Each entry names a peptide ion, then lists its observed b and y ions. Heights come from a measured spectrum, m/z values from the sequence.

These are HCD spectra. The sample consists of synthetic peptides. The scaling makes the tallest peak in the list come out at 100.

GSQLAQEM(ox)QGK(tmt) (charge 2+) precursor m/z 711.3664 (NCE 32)
{1149.614, 9} <y8>
{1036.529, 71} <y7>
{965.492, 74} <y6>
{837.434, 76} <y5>
{708.391, 65} <y4>
{585.299, 9} <b6>
{575.310, 12} <y8^2>
{561.356, 78} <y3>
{518.768, 13} <y7^2>
{483.250, 5} <y6^2>
{457.241, 32} <b5>
{433.297, 100} <y2>
{386.203, 34} <b4>
{376.276, 19} <y1>
{273.119, 75} <b3>
{145.061, 7} <b2>

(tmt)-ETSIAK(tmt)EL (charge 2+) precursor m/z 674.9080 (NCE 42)
{990.603, 22} <y7>
{889.556, 21} <y6>
{802.524, 16} <y5>
{731.414, 57} <b5>
{689.440, 50} <y4>
{660.377, 76} <b4>
{609.361, 20} <b7^2>
{547.292, 100} <b3>
{544.839, 15} <b6^2>
{460.260, 43} <b2>
{359.213, 92} <b1>
{132.102, 4} <y1>

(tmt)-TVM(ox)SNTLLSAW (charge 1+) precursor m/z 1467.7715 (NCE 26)
{1263.682, 67} <b10>
{1192.645, 62} <b9>
{1137.561, 1} <y10>
{1105.612, 100} <b8>
{1038.492, 2} <y9>
{992.528, 64} <b7>
{879.444, 25} <b6>
{778.397, 12} <b5>
{664.354, 6} <b4>
{577.322, 10} <b3>
{430.286, 9} <b2>
{331.218, 3} <b1>

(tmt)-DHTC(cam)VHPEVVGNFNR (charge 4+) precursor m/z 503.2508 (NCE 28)
{1031.527, 2} <y9>
{979.462, 3} <b6>
{934.474, 3} <y8>
{842.403, 13} <b5>
{805.432, 17} <y7>
{787.883, 3} <b12^2>
{764.870, 2} <y13^2>
{743.334, 3} <b4>
{730.861, 5} <b11^2>
{714.346, 3} <y12^2>
{706.363, 28} <y6>
{702.351, 5} <b10^2>
{652.816, 32} <b9^2>
{607.295, 74} <y5>
{603.282, 39} <b8^2>
{583.304, 1} <b3>
{550.273, 16} <y4>
{538.761, 1} <b7^2>
{516.267, 23} <y9^2>
{510.249, 1} <y13^3>
{490.234, 57} <b6^2>
{487.577, 2} <b11^3>
{482.256, 11} <b2>
{468.569, 3} <b10^3>
{467.741, 3} <y8^2>
{436.230, 26} <y3>
{435.547, 46} <b9^3>
{421.705, 7} <b5^2>
{402.524, 100} <b8^3>
{372.171, 7} <b4^2>
{359.510, 1} <b7^3>
{353.685, 5} <y6^2>
{345.197, 5} <b1>
{304.151, 1} <y5^2>
{292.156, 4} <b3^2>
{289.162, 10} <y2>
{275.640, 2} <y4^2>
{241.632, 9} <b2^2>
{218.619, 3} <y3^2>
{175.119, 5} <y1>